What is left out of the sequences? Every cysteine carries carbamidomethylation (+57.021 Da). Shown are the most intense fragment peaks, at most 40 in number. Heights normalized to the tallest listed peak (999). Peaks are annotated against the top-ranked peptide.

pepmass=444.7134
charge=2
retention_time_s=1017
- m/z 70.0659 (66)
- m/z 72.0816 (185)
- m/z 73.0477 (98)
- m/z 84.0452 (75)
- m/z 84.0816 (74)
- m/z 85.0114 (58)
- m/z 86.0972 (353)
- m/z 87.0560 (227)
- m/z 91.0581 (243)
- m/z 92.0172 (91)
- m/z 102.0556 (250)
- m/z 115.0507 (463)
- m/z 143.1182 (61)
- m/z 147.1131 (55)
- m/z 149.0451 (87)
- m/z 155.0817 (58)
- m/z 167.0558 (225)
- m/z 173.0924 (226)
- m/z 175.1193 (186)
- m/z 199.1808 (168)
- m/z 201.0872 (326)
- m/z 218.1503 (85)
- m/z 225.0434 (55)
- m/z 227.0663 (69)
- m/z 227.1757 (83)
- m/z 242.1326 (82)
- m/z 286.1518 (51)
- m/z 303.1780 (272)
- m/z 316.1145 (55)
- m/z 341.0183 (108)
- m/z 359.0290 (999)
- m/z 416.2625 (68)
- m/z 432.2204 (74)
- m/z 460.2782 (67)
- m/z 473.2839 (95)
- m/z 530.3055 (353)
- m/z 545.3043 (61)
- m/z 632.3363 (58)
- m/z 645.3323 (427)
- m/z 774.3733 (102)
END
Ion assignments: 175.1193 y1 | 303.1780 y3 | 416.2625 y4 | 473.2839 y5 | 530.3055 y6 | 645.3323 y7 | 774.3733 y8 | 115.0507 b1 | 286.1518 y3-NH3 | 87.0560 a1 | 84.0452 imm. E-H2O | 86.0972 imm. L/I | 102.0556 imm. E
Peptide call: [Carbamyl]-AEDGGIGAR (0.90)
Modified residues: carbamylation on the N-terminus
Formula: C34H57N13O15
Calculated mass: 887.4097 Da
Precursor error: +2.9 ppm
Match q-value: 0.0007
Protein match: Nitrite oxidoreductase, alpha subunit (nxrA, A0A0S4KRS1)
Organism: Candidatus Nitrospira

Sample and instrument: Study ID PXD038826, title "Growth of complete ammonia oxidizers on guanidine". In terms of species, the sample is from Candidatus Nitrospira inopinata. Proteolytic enzyme: trypsin. The instrument in this experiment was Q Exactive HF; ions were fragmented by HCD.